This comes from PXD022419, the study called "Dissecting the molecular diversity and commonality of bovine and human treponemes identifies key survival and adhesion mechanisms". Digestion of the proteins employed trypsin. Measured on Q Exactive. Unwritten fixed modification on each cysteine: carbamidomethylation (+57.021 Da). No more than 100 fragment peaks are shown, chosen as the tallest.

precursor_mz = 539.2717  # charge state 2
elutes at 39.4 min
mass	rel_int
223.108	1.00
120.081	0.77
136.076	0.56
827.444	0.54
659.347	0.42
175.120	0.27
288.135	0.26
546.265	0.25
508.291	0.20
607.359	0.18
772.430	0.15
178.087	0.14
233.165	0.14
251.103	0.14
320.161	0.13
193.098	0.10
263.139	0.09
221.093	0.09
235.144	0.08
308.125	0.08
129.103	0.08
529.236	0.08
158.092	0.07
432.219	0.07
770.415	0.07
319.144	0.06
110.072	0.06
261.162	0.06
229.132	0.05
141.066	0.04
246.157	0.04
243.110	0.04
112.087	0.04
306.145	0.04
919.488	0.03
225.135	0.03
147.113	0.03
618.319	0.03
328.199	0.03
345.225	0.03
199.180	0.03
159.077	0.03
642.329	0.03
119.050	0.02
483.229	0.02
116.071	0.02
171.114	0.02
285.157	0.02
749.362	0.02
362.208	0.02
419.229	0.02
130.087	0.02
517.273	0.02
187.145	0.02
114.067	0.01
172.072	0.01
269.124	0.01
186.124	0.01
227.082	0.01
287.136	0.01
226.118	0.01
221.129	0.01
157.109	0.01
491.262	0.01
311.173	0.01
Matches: {"SYGYVYVAR": "near certain"}
Mods: none; Monoisotopic mass: 1076.5291 Da; Mass error: -0.2 ppm; Share of listed intensity explained: 55%; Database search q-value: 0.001; Neutral mass: 1076.529 Da; Peptide ends: one end was not made by the enzyme
Interpreted peaks: {"112.087": "imm. R-NH3", "136.076": "imm. Y", "157.109": "y1-H2O", "158.092": "y1-NH3", "171.114": "internal-VA", "175.120": "y1", "193.098": "internal-YG-CO", "221.093": "internal-YG", "223.108": "a2", "229.132": "y2-NH3", "235.144": "internal-YV-CO", "246.157": "y2", "251.103": "b2", "263.139": "internal-YV", "308.125": "b3", "320.161": "internal-GYV", "328.199": "y3-NH3", "345.225": "y3", "362.208": "internal-VYV", "483.229": "internal-YGYV", "491.262": "y4-NH3", "508.291": "y4", "607.359": "y5", "770.415": "y6", "827.444": "y7"}